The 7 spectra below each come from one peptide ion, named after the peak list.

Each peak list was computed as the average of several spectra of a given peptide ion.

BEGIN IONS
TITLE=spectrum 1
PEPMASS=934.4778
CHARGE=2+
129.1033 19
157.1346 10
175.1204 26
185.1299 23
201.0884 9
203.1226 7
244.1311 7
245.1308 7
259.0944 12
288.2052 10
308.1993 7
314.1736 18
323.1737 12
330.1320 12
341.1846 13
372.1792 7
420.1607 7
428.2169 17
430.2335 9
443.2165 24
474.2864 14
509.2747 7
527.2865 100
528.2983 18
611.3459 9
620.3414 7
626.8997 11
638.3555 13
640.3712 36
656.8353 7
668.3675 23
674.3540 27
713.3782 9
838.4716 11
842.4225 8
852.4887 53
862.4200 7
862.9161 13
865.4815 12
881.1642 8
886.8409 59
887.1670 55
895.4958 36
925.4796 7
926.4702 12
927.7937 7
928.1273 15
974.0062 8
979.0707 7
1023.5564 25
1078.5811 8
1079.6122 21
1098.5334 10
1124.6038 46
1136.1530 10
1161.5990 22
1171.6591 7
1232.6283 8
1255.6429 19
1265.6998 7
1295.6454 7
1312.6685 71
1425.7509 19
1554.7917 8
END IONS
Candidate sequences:
1) LAEELGMTQGGIGHWLR | secure
Theoretical neutral mass: 1866.9411 Da
Bond coverage: 14 of 16
Order taken from the database: L1-A2, G11-I12
Fragment assignments: 175.1204 = y(1); 288.2052 = y(2); 474.2864 = y(3); 611.3459 = y(4); 668.3675 = y(5); 838.4716 = y(7); 895.4958 = y(8); 1023.5564 = y(9); 1124.6038 = y(10); 1255.6429 = y(11); 1312.6685 = y(12); 656.8353 = y(12)++; 1425.7509 = y(13); 713.3782 = y(13)++; 1554.7917 = y(14); 842.4225 = y(15)++; 185.1299 = b(2); 314.1736 = b(3); 443.2165 = b(4); 1295.6454 = y(12)-NH3; 157.1346 = a(2); 925.4796 = parent-H2O++; 330.1320 = AEE internal; 372.1792 = EEL internal

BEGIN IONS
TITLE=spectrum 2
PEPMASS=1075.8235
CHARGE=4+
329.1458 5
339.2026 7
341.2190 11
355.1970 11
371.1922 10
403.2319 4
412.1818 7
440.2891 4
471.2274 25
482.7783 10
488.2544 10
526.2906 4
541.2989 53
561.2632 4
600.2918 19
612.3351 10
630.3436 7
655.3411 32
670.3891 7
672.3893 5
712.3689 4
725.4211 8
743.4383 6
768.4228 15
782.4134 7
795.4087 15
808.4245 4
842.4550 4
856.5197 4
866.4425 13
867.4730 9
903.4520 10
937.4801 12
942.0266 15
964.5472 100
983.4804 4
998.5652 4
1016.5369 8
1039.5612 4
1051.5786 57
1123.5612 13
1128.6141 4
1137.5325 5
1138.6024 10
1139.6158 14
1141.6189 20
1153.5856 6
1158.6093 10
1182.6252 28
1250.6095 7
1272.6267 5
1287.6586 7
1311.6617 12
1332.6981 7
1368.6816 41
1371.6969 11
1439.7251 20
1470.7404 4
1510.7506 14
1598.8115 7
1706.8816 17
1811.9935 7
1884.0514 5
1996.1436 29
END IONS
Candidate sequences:
1) LASLSSALLNSALQKWQALPMLEQPVAAGEMSPVINPAEPK | secure
Theoretical neutral mass: 4299.2647 Da
Bond coverage: 18 of 40
Protein match: Bifunctional protein PutA (putA, P09546)
Protein's organism: Escherichia coli
Order taken from the database: L1-A7, N10-A12, L13-Q17, P20-Q24, P25-V26, P33-V34, P37-K41
Fragment assignments: 541.2989 = y(5); 655.3411 = y(6); 768.4228 = y(7); 964.5472 = y(9); 482.7783 = y(9)++; 1051.5786 = y(10); 526.2906 = y(10)++; 1182.6252 = y(11); 1311.6617 = y(12); 1368.6816 = y(13); 1439.7251 = y(14); 1510.7506 = y(15); 1706.8816 = y(17); 630.3436 = b(7); 743.4383 = b(8); 856.5197 = b(9); 1128.6141 = b(12); 1811.9935 = b(17); 942.0266 = b(18)++; 1996.1436 = b(19); 998.5652 = b(19)++; 355.1970 = y(3)-H2O; 612.3351 = b(7)-H2O; 725.4211 = b(8)-H2O; 1039.5612 = b(11)-H2O; 329.1458 = AAGE internal; 339.2026 = PVAA internal; 341.2190 = LLN internal; 371.1922 = LEQ internal; 412.1818 = NPAE internal; 471.2274 = PMLE internal

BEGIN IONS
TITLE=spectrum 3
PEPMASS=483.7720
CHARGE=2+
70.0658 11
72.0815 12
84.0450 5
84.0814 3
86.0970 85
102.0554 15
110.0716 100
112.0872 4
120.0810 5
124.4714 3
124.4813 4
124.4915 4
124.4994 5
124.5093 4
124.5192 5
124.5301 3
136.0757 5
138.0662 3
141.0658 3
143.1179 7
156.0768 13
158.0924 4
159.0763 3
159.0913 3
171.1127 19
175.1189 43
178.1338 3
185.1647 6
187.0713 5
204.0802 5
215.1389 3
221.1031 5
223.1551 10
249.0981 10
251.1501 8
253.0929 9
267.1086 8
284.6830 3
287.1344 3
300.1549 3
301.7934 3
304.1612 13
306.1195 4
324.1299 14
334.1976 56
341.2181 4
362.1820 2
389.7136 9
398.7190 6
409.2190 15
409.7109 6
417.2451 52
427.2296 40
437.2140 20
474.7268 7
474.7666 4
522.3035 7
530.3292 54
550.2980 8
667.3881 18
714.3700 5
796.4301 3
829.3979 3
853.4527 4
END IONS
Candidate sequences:
1) LGEHILER | secure
Theoretical neutral mass: 965.5294 Da
Bond coverage: 7 of 7
Protein match: Phosphoenolpyruvate carboxylase (ppc, P00864)
Protein's organism: Escherichia coli
Order taken from the database: none
Fragment assignments: 175.1189 = y(1); 304.1612 = y(2); 417.2451 = y(3); 530.3292 = y(4); 667.3881 = y(5); 334.1976 = y(5)++; 796.4301 = y(6); 398.7190 = y(6)++; 853.4527 = y(7); 427.2296 = y(7)++; 171.1127 = b(2); 300.1549 = b(3); 437.2140 = b(4); 550.2980 = b(5); 158.0924 = y(1)-NH3; 287.1344 = y(2)-NH3; 389.7136 = y(6)-H2O++; 143.1179 = a(2); 409.2190 = a(4); 522.3035 = a(5); 474.7666 = parent-H2O++; 159.0763 = GE-CO internal; 187.0713 = GE internal; 223.1551 = HI-CO internal; 249.0981 = EH-H2O internal; 251.1501 = HI internal; 267.1086 = EH internal; 306.1195 = GEH-H2O internal; 324.1299 = GEH internal; 84.0450 = immonium E-H2O; 86.0970 = immonium L/I; 102.0554 = immonium E; 110.0716 = immonium H; 112.0872 = immonium R-NH3

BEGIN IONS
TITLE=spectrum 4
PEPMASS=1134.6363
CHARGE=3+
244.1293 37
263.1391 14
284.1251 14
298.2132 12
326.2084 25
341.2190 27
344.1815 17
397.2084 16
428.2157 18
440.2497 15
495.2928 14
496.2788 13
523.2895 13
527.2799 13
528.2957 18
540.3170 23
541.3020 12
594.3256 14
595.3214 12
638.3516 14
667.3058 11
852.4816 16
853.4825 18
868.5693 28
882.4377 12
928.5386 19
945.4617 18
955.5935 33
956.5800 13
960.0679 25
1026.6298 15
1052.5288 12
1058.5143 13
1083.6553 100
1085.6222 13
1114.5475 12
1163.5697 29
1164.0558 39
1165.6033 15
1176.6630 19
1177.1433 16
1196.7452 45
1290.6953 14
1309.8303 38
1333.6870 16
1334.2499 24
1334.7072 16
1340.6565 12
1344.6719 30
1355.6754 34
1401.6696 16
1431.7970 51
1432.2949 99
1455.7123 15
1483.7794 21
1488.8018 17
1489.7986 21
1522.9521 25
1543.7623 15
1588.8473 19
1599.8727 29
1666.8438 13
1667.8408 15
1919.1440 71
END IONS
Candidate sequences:
1) LIAQNPVSYNFHVPLADGGVLLGASPELLLRK | probable
Theoretical neutral mass: 3400.8871 Da
Bond coverage: 11 of 31
Protein match: Isochorismate synthase EntC (entC, P0AEJ2)
Protein's organism: Escherichia coli
Order taken from the database: L1-A3, P6-V13, P14-D17, G18-V20, P26-K32
Fragment assignments: 868.5693 = y(7); 955.5935 = y(8); 1026.6298 = y(9); 1083.6553 = y(10); 1196.7452 = y(11); 1309.8303 = y(12); 1522.9521 = y(15); 1919.1440 = y(19); 960.0679 = y(19)++; 1431.7970 = y(27)++; 1488.8018 = y(28)++; 298.2132 = b(3); 540.3170 = b(5); 1483.7794 = b(13); 523.2895 = b(5)-NH3; 397.2084 = PLAD internal; 1432.2949 = y(27)++ isotope

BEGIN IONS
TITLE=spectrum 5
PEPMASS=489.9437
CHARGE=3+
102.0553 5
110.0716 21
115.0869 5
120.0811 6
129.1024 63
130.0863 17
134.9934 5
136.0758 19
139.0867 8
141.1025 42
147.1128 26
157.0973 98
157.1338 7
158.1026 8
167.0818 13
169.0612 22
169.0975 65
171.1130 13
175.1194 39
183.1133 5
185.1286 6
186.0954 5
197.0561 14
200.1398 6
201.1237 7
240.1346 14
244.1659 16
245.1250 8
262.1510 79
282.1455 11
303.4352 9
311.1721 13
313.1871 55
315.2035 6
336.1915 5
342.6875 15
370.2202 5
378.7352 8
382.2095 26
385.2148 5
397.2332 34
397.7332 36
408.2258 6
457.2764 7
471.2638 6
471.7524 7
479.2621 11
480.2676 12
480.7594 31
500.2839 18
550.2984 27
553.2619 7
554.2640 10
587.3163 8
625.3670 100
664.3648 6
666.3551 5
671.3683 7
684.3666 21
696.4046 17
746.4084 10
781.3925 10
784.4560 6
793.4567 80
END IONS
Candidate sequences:
1) KIKDADLPSPQQK | probable
Theoretical neutral mass: 1466.8093 Da
Bond coverage: 5 of 12
Protein match: Oxygen-independent coproporphyrinogen III oxidase (hemN, P32131)
Protein's organism: Escherichia coli
Order taken from the database: K1-D6, P10-Q12
Fragment assignments: 147.1128 = y(1); 500.2839 = y(4); 587.3163 = y(5); 684.3666 = y(6); 342.6875 = y(6)++; 671.3683 = b(6); 336.1915 = b(6)++; 784.4560 = b(7); 129.1024 = y(1)-H2O; 130.0863 = y(1)-NH3; 385.2148 = y(3)-H2O; 666.3551 = y(6)-H2O

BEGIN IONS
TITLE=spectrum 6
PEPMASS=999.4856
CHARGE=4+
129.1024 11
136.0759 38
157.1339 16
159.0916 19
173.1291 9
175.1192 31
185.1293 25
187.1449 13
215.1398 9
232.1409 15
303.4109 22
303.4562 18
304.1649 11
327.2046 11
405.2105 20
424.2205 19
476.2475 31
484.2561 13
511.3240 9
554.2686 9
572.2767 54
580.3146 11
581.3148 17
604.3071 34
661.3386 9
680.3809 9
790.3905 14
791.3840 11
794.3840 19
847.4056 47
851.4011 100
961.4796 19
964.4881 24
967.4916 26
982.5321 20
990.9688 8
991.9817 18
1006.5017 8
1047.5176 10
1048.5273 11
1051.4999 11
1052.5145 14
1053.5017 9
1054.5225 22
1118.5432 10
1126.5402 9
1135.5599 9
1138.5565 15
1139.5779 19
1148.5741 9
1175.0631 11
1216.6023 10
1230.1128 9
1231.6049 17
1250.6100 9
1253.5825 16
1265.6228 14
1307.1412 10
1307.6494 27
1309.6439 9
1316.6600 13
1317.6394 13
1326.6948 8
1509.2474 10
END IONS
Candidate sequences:
1) LAVN(deam)LVGPHYFDGDN(deam)QLRQGTYATLDSSLGWQATER | probable
Theoretical neutral mass: 3993.9133 Da
Bond coverage: 10 of 35
Order taken from the database: L1-A2, V3-R18, Q19-S27, S28-L29
Fragment assignments: 175.1192 = y(1); 304.1649 = y(2); 405.2105 = y(3); 476.2475 = y(4); 604.3071 = y(5); 790.3905 = y(6); 847.4056 = y(7); 1047.5176 = y(9); 185.1293 = b(2); 1006.5017 = b(18)++; 1118.5432 = y(20)-NH3++; 1309.6439 = b(12)-H2O; 1509.2474 = b(28)-H2O++; 157.1339 = a(2); 136.0759 = immonium Y; 159.0916 = immonium W; 791.3840 = y(6) isotope; 1048.5273 = y(9) isotope

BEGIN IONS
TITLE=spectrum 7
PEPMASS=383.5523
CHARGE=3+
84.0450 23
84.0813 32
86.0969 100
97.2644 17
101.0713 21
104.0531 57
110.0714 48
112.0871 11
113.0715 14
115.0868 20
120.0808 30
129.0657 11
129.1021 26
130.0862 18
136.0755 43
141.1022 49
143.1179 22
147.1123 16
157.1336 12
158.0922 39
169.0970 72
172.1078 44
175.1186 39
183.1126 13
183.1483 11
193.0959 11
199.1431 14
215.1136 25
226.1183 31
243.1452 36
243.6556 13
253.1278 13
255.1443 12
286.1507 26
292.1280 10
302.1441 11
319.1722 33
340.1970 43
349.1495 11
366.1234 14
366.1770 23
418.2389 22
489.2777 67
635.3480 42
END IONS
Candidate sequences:
1) LGYQVVAVSGR | probable
Theoretical neutral mass: 1147.6350 Da
Bond coverage: 4 of 10
Protein match: Probable acrylyl-CoA reductase AcuI (acuI, P26646)
Protein's organism: Escherichia coli
Order taken from the database: L1-V6, S9-G10
Fragment assignments: 175.1186 = y(1); 319.1722 = y(3); 418.2389 = y(4); 489.2777 = y(5); 158.0922 = y(1)-NH3; 215.1136 = y(2)-NH3; 302.1441 = y(3)-NH3; 143.1179 = a(2); 349.1495 = GYQ internal; 84.0450 = immonium Q-NH3; 86.0969 = immonium L/I; 101.0713 = immonium Q; 112.0871 = immonium R-NH3; 136.0755 = immonium Y

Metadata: The sample under study is from Escherichia coli. Fragmentation method: HCD.